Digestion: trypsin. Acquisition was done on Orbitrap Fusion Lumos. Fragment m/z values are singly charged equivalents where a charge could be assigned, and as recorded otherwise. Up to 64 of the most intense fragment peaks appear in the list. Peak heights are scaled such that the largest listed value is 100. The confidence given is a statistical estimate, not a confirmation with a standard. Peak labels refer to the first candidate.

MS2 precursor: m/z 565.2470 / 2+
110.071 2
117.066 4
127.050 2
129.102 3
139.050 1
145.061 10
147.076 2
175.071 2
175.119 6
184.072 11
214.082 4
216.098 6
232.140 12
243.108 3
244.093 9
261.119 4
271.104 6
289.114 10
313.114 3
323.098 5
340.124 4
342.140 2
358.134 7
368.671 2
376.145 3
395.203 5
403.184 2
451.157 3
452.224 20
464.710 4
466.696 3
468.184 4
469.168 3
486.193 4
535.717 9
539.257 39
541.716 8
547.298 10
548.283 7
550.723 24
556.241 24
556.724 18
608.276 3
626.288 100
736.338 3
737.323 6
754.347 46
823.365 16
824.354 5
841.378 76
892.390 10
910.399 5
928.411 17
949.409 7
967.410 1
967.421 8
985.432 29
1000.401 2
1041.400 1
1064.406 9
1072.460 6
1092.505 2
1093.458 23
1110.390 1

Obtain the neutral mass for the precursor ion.
It is 1128.479 Da, since (m/z − 1.00728) × 2 gives that value.

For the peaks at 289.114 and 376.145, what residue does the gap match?
Observed difference: 87.031. Matching residue: serine (S). Residue mass: 87.032.

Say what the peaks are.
{"626.29": "y6+", "841.38": "y8+", "754.35": "y7+", "539.26": "y5+", "985.43": "y10+", "556.24": "prec-H2O++", "452.22": "y4+", "928.41": "y9+", "823.37": "y8-H2O+", "232.14": "y2+", "184.07": "b3-H2O+", "145.06": "b2+", "289.11": "b4+", "967.42": "y10-H2O+", "358.13": "b5-H2O+", "737.32": "y7-NH3+", "271.10": "b4-H2O+", "175.12": "y1+", "1072.46": "y11+", "216.10": "internal-SQ", "824.35": "y8-NH3+", "395.20": "y3+", "910.40": "y9-H2O+", "117.07": "a2+", "261.12": "a4+", "486.19": "b6-H2O+", "464.71": "y9++", "376.15": "b5+", "736.34": "y7-H2O+", "608.28": "y6-H2O+", "147.08": "internal-SS-CO", "368.67": "y7-H2O++", "127.05": "b2-H2O+", "175.07": "internal-SS"}

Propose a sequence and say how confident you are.
GSGSSQSSGYGR
Reliability: 0.99
Lower-ranked matches: none

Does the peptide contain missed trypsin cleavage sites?
None were missed.

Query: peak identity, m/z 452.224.
m/z: 452.224 | Ion: y4+ | Description: the last 4 residues (GYGR), charge 1+

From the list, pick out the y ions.
y1, y2, y3, y4, y5, y6, y7, y8, y9, y10 and y11.